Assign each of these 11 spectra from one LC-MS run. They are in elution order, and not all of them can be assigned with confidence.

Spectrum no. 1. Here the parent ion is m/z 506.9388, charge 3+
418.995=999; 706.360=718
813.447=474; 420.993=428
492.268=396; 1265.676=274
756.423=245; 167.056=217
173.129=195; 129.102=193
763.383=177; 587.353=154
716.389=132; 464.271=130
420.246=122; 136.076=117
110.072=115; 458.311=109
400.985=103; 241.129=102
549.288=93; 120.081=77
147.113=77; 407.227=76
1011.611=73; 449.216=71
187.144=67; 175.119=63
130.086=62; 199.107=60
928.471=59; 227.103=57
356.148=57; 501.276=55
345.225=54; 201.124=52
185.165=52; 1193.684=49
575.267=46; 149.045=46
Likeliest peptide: unknown
Neutral mass: 1517.795 Da

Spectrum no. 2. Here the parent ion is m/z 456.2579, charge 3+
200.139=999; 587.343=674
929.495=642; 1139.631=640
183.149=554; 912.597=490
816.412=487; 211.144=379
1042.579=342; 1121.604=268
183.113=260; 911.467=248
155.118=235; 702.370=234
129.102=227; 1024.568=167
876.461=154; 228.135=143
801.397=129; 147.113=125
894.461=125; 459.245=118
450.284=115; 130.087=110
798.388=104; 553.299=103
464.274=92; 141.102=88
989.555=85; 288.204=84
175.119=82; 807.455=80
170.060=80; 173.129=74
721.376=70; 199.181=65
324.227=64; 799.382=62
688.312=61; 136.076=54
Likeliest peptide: NLPLLNN[Deamidated]HFRK
Assignment confidence: very strong
Modified residues: deamidation on N7
Intensity explained: 66%
Protein match: Large ribosomal subunit protein eL13 (RPL13, O59931)
Position in protein: 6-16
Neutral mass: 1365.752 Da
Interpreted peaks:
200.139=999 "a2"; 587.343=674 "y4"
929.495=642 "y7"; 1139.631=640 "y9"
183.149=554 "int. LP-CO"; 912.597=490 "?"
816.412=487 "y6"; 211.144=379 "int. LP"
1042.579=342 "y8"; 1121.604=268 "?"
183.113=260 "?"; 911.467=248 "?"
155.118=235 "?"; 702.370=234 "y5"
129.102=227 "y1-H2O"; 1024.568=167 "?"
876.461=154 "?"; 228.135=143 "b2"
801.397=129 "?"; 147.113=125 "y1"
894.461=125 "?"; 459.245=118 "b8^2+"
450.284=115 "y3"; 130.087=110 "y1-NH3"
798.388=104 "?"; 553.299=103 "int. PLLNN[Deamidated]"
464.274=92 "?"; 141.102=88 "?"
989.555=85 "?"; 288.204=84 "?"
175.119=82 "?"; 807.455=80 "?"
170.060=80 "?"; 173.129=74 "?"
721.376=70 "?"; 199.181=65 "?"
324.227=64 "int. LPL"; 799.382=62 "y6-NH3"
688.312=61 "?"; 136.076=54 "?"

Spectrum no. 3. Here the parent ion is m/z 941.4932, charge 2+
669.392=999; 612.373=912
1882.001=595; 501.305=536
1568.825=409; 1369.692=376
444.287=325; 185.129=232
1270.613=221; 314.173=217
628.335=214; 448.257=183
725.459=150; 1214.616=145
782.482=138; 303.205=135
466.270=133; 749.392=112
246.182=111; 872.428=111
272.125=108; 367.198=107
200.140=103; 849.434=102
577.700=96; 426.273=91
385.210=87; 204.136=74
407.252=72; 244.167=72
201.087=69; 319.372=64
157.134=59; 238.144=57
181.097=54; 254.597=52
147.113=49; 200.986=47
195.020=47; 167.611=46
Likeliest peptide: IAEAKDED[Carbamidomethyl]EVIPAPTVK
Assignment confidence: very weak
Lower-ranked matches: IAEAKDEDE[Carbamidomethyl]VIPAPTVK (very weak); IAEAKDE[Carbamidomethyl]DEVIPAPTVK (very weak)
The peaks do not settle the modification site.
Neutral mass: 1880.972 Da
Interpreted peaks (top candidate):
669.392=999 "?"; 612.373=912 "y6"
1882.001=595 "?"; 501.305=536 "?"
1568.825=409 "y14"; 1369.692=376 "y12"
444.287=325 "y4"; 185.129=232 "b2"
1270.613=221 "b11"; 314.173=217 "b3"
628.335=214 "b6"; 448.257=183 "?"
725.459=150 "y7"; 1214.616=145 "?"
782.482=138 "?"; 303.205=135 "?"
466.270=133 "int. PAPTV"; 749.392=112 "y13^2+"
246.182=111 "y2"; 872.428=111 "?"
272.125=108 "int. AEA"; 367.198=107 "b4-H2O"
200.140=103 "int. AK"; 849.434=102 "y15^2+"
577.700=96 "?"; 426.273=91 "y4-H2O"
385.210=87 "b4"; 204.136=74 "?"
407.252=72 "?"; 244.167=72 "?"
201.087=69 "int. AE"; 319.372=64 "?"
157.134=59 "a2"; 238.144=57 "?"
181.097=54 "?"; 254.597=52 "?"
147.113=49 "y1"; 200.986=47 "?"
195.020=47 "?"; 167.611=46 "?"

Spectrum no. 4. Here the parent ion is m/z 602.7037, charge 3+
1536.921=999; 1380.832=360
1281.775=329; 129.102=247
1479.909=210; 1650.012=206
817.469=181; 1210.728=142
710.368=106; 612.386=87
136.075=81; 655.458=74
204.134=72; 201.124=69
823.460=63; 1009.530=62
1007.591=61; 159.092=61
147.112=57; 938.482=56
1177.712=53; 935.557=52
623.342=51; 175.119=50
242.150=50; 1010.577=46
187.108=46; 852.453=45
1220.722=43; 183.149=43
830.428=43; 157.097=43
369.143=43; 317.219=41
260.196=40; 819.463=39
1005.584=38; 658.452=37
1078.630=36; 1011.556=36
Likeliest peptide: GVIGVVAGGGRIDK[Carbamidomethyl]PLLK
Assignment confidence: weak
Lower-ranked matches: GVIGVVAGGGRID[Carbamidomethyl]KPLLK (very weak); GVIGVVAGGGRIDKPLLK[Carbamidomethyl] (very weak)
The peaks do not settle the modification site.
Neutral mass: 1805.089 Da
Interpreted peaks (top candidate):
1536.921=999 "y15"; 1380.832=360 "y13"
1281.775=329 "y12"; 129.102=247 "a2"
1479.909=210 "y14"; 1650.012=206 "y16"
817.469=181 "?"; 1210.728=142 "y11"
710.368=106 "?"; 612.386=87 "?"
136.075=81 "?"; 655.458=74 "y5"
204.134=72 "?"; 201.124=69 "?"
823.460=63 "?"; 1009.530=62 "?"
1007.591=61 "?"; 159.092=61 "?"
147.112=57 "y1"; 938.482=56 "?"
1177.712=53 "?"; 935.557=52 "?"
623.342=51 "?"; 175.119=50 "?"
242.150=50 "?"; 1010.577=46 "?"
187.108=46 "?"; 852.453=45 "?"
1220.722=43 "?"; 183.149=43 "?"
830.428=43 "?"; 157.097=43 "b2"
369.143=43 "?"; 317.219=41 "?"
260.196=40 "y2"; 819.463=39 "?"
1005.584=38 "?"; 658.452=37 "?"
1078.630=36 "?"; 1011.556=36 "?"

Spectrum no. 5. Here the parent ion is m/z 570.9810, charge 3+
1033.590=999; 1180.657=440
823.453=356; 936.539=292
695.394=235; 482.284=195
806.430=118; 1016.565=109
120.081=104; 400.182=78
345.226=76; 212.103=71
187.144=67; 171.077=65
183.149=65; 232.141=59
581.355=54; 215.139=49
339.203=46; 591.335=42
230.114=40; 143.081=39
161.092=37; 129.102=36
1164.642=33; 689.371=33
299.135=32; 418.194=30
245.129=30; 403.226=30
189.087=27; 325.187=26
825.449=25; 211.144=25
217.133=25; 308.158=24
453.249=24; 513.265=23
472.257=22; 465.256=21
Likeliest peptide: unidentified
Neutral mass: 1709.921 Da

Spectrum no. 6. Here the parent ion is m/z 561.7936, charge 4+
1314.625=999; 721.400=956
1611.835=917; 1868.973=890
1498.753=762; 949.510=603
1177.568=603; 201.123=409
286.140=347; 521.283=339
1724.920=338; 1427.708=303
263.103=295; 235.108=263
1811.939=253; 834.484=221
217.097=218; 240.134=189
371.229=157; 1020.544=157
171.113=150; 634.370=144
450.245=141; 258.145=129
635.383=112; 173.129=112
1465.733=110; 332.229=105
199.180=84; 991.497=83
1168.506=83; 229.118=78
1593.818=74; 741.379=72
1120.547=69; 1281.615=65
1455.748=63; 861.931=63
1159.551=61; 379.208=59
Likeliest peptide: FDLGSLLALHGEGS[Formyl]TEEKGKK
Assignment confidence: weak
Lower-ranked matches: FDLGSLLALHGEGST[Formyl]EEKGKK (very weak)
The peaks do not settle the modification site.
Neutral mass: 2243.145 Da
Interpreted peaks (top candidate):
1314.625=999 "y12"; 721.400=956 "?"
1611.835=917 "y15"; 1868.973=890 "y18"
1498.753=762 "y14"; 949.510=603 "?"
1177.568=603 "y11"; 201.123=409 "int. SL"
286.140=347 "int. DLG"; 521.283=339 "?"
1724.920=338 "y16"; 1427.708=303 "y13"
263.103=295 "b2"; 235.108=263 "a2"
1811.939=253 "y17"; 834.484=221 "?"
217.097=218 "?"; 240.134=189 "int. EK-H2O"
371.229=157 "int. LGSL"; 1020.544=157 "?"
171.113=150 "int. LG"; 634.370=144 "?"
450.245=141 "?"; 258.145=129 "int. EK"
635.383=112 "?"; 173.129=112 "int. SL-CO"
1465.733=110 "?"; 332.229=105 "y3"
199.180=84 "?"; 991.497=83 "y9"
1168.506=83 "?"; 229.118=78 "int. DL"
1593.818=74 "y15-H2O"; 741.379=72 "?"
1120.547=69 "y10"; 1281.615=65 "?"
1455.748=63 "?"; 861.931=63 "?"
1159.551=61 "y11-H2O"; 379.208=59 "int. ALHG"

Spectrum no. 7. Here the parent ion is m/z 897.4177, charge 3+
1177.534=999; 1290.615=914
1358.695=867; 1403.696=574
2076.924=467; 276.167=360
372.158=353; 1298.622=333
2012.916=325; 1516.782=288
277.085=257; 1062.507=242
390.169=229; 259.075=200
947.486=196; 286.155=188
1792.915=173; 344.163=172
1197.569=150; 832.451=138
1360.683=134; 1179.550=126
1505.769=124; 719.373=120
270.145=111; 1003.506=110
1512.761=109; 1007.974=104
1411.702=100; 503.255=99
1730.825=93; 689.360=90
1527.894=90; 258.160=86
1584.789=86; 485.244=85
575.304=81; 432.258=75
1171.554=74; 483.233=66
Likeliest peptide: VWNTIGEC[Carbamidomethyl]M[Oxidation]ATLTGHND[Carbamidomethyl]WVSAVR
Assignment confidence: very weak
Lower-ranked matches: VWNTIGEC[Carbamidomethyl]M[Oxidation]ATLTGH[Carbamidomethyl]NDWVSAVR (very weak)
The peaks do not settle the modification site.
Neutral mass: 2689.231 Da
Interpreted peaks (top candidate):
1177.534=999 "?"; 1290.615=914 "?"
1358.695=867 "?"; 1403.696=574 "?"
2076.924=467 "y18"; 276.167=360 "?"
372.158=353 "?"; 1298.622=333 "y11"
2012.916=325 "y18-CH4SO"; 1516.782=288 "?"
277.085=257 "?"; 1062.507=242 "?"
390.169=229 "?"; 259.075=200 "?"
947.486=196 "?"; 286.155=188 "b2"
1792.915=173 "?"; 344.163=172 "?"
1197.569=150 "y10"; 832.451=138 "?"
1360.683=134 "?"; 1179.550=126 "y10-H2O"
1505.769=124 "?"; 719.373=120 "?"
270.145=111 "?"; 1003.506=110 "y8"
1512.761=109 "y13"; 1007.974=104 "?"
1411.702=100 "y12"; 503.255=99 "?"
1730.825=93 "y15"; 689.360=90 "?"
1527.894=90 "?"; 258.160=86 "a2"
1584.789=86 "?"; 485.244=85 "?"
575.304=81 "?"; 432.258=75 "y4"
1171.554=74 "?"; 483.233=66 "b4-H2O"

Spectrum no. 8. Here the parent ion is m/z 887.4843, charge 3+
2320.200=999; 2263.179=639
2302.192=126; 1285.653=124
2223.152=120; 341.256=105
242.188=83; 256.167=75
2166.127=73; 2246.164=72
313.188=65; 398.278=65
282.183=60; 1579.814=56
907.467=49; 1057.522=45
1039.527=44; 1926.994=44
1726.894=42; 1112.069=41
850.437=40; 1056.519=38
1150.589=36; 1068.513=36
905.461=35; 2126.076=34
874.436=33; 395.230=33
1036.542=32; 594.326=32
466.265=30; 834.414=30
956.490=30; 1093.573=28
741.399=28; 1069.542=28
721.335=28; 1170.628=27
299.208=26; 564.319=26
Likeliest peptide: LKVPPSIAQFSQTLD[Carbamidomethyl]KNTAAQAFK
Assignment confidence: very weak
Lower-ranked matches: LKVPPSIAQFSQTLDK[Carbamidomethyl]NTAAQAFK (very weak)
The peaks do not settle the modification site.
Neutral mass: 2659.431 Da
Interpreted peaks (top candidate):
2320.200=999 "y21"; 2263.179=639 "?"
2302.192=126 "y21-H2O"; 1285.653=124 "?"
2223.152=120 "y20"; 341.256=105 "b3"
242.188=83 "b2"; 256.167=75 "?"
2166.127=73 "?"; 2246.164=72 "?"
313.188=65 "int. IAQ"; 398.278=65 "?"
282.183=60 "?"; 1579.814=56 "y14"
907.467=49 "?"; 1057.522=45 "?"
1039.527=44 "?"; 1926.994=44 "?"
1726.894=42 "y15"; 1112.069=41 "y20^2+"
850.437=40 "y8"; 1056.519=38 "?"
1150.589=36 "y10"; 1068.513=36 "?"
905.461=35 "?"; 2126.076=34 "?"
874.436=33 "?"; 395.230=33 "int. PPSI"
1036.542=32 "?"; 594.326=32 "int. PPSIAQ"
466.265=30 "int. PPSIA"; 834.414=30 "?"
956.490=30 "?"; 1093.573=28 "?"
741.399=28 "?"; 1069.542=28 "?"
721.335=28 "?"; 1170.628=27 "?"
299.208=26 "?"; 564.319=26 "y5"

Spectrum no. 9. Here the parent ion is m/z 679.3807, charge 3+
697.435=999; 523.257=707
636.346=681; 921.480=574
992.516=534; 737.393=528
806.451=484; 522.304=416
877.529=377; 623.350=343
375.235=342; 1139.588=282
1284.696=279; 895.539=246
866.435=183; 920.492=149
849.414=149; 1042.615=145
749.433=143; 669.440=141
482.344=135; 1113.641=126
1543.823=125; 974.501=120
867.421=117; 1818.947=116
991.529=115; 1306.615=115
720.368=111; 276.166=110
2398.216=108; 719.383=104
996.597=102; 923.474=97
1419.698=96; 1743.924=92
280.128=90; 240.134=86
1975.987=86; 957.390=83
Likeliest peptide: IRLVSQPTFAN[Deamidated]GLIGGFSR via the M+2 peak
Assignment confidence: strong
Modified residues: deamidation on N11
Intensity explained: 58%
Protein match: Mitochondrial thiamine pyrophosphate carrier 1 (MIR1, Q5AP79)
Position in protein: 141-159
Neutral mass: 2035.120 Da (M+2 peak)
Interpreted peaks:
697.435=999 "b6"; 523.257=707 "y5"
636.346=681 "y6"; 921.480=574 "y9"
992.516=534 "y10"; 737.393=528 "?"
806.451=484 "y8"; 522.304=416 "?"
877.529=377 "b8-H2O"; 623.350=343 "?"
375.235=342 "?"; 1139.588=282 "y11"
1284.696=279 "?"; 895.539=246 "b8"
866.435=183 "?"; 920.492=149 "?"
849.414=149 "?"; 1042.615=145 "b9"
749.433=143 "y7"; 669.440=141 "a6"
482.344=135 "b4"; 1113.641=126 "b10"
1543.823=125 "?"; 974.501=120 "y10-H2O"
867.421=117 "?"; 1818.947=116 "?"
991.529=115 "?"; 1306.615=115 "?"
720.368=111 "?"; 276.166=110 "?"
2398.216=108 "?"; 719.383=104 "?"
996.597=102 "?"; 923.474=97 "?"
1419.698=96 "?"; 1743.924=92 "?"
280.128=90 "?"; 240.134=86 "?"
1975.987=86 "?"; 957.390=83 "?"

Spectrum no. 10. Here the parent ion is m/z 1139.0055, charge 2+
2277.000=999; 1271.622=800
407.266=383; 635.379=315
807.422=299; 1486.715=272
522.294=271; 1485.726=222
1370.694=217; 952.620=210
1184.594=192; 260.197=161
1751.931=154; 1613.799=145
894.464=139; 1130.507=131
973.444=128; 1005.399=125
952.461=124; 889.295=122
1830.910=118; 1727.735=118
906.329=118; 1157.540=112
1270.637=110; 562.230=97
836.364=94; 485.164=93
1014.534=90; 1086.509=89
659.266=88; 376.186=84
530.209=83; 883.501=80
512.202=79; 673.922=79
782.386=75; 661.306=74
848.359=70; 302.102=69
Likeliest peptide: NDDGTC[Carbamidomethyl]KDVSTFEGDLDFLK via the M+1 peak
Assignment confidence: very strong
Modified residues: carbamidomethylation on C6
Intensity explained: 49%
Protein match: Glucan 1,3-beta-glucosidase BGL2 (BGL2, Q5AMT2)
Position in protein: 30-49
Neutral mass: 2275.996 Da (M+1 peak)
Interpreted peaks:
2277.000=999 "?"; 1271.622=800 "y11"
407.266=383 "y3"; 635.379=315 "y5"
807.422=299 "y7"; 1486.715=272 "?"
522.294=271 "y4"; 1485.726=222 "y13"
1370.694=217 "y12"; 952.620=210 "?"
1184.594=192 "y10"; 260.197=161 "y2"
1751.931=154 "?"; 1613.799=145 "y14"
894.464=139 "?"; 1130.507=131 "?"
973.444=128 "?"; 1005.399=125 "b9"
952.461=124 "?"; 889.295=122 "b8-NH3"
1830.910=118 "?"; 1727.735=118 "?"
906.329=118 "b8"; 1157.540=112 "?"
1270.637=110 "?"; 562.230=97 "?"
836.364=94 "?"; 485.164=93 "b5-H2O"
1014.534=90 "?"; 1086.509=89 "?"
659.266=88 "?"; 376.186=84 "int. LDF"
530.209=83 "?"; 883.501=80 "?"
512.202=79 "?"; 673.922=79 "?"
782.386=75 "?"; 661.306=74 "?"
848.359=70 "?"; 302.102=69 "?"

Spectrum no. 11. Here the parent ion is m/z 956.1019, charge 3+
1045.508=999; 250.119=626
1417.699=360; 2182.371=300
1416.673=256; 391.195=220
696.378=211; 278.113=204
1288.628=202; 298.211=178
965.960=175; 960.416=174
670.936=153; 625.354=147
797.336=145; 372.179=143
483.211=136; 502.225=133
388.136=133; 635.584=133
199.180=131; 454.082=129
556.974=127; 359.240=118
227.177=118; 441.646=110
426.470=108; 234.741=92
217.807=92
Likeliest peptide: NYIEEEIESEDVEEIYAN[Deamidated]AHEAIR
Assignment confidence: strong
Modified residues: deamidation on N18
Intensity explained: 50%
Protein match: Large ribosomal subunit protein uL18 (RPL5, Q5AGZ7)
Position in protein: 225-248
Neutral mass: 2865.284 Da
Interpreted peaks:
1045.508=999 "y9"; 250.119=626 "a2"
1417.699=360 "?"; 2182.371=300 "?"
1416.673=256 "y12"; 391.195=220 "b3"
696.378=211 "y6"; 278.113=204 "b2"
1288.628=202 "?"; 298.211=178 "?"
965.960=175 "?"; 960.416=174 "?"
670.936=153 "?"; 625.354=147 "?"
797.336=145 "?"; 372.179=143 "int. IEE"
483.211=136 "?"; 502.225=133 "b4-H2O"
388.136=133 "int. EEE"; 635.584=133 "?"
199.180=131 "?"; 454.082=129 "?"
556.974=127 "?"; 359.240=118 "y3"
227.177=118 "?"; 441.646=110 "?"
426.470=108 "?"; 234.741=92 "?"
217.807=92 "?"

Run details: The analysed material came from Candida albicans. The sample: strain: T0; genotype: wild type; material: cells; medium: YPD; time: exponential phase (OD 1.0-1.5). The protease used was trypsin. The instrument was Q Exactive.